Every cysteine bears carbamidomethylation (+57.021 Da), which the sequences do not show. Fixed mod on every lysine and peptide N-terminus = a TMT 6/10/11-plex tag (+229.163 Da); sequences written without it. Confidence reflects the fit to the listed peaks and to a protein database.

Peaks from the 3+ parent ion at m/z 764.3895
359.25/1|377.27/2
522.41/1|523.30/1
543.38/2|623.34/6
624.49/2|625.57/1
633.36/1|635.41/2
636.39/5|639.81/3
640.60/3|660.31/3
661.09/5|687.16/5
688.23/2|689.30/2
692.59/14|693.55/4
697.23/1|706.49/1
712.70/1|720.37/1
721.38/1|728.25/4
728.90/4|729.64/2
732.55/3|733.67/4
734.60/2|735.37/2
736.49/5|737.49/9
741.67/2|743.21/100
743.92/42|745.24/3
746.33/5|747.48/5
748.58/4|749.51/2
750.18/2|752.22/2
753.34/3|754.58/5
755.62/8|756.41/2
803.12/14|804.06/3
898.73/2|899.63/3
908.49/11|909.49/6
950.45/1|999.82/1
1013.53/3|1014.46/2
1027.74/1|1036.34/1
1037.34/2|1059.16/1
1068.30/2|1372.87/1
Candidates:
1) SLLYSDITRPGGN[+0.9840]M[+15.9949]YTTR | highly likely
Error: +0.0 ppm
Matched intensity: 18%
Cleavages seen: 3 of 17
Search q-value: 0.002
Source protein: Allophycocyanin beta chain (apcB, P06113)
Neutral mass: 2290.147 Da
Order not fixed by the main ion series: S1-D6, I7-R9, P10-N13, M14-R18
Peak identities: 803.12: b13++; 692.59: y12++; 908.49: b6; 909.49: b6 isotope; 687.16: y5; 736.49: b12-H2O++; 639.81: b9++; 1013.53: y9; 1014.46: y9 isotope; 688.23: y5 isotope

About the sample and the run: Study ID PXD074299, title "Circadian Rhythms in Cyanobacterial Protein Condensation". The sample under study is from Synechococcus elongatus PCC 7942 = FACHB-805. The sample: strain: PCC 7942; time: dawn; extract: soluble supernatant fraction. The proteins underwent trypsin digestion. Spectra were acquired by CID fragmentation; the instrument was Orbitrap Fusion Lumos. Low-resolution MS/MS; allow 0.5 m/z on fragment masses.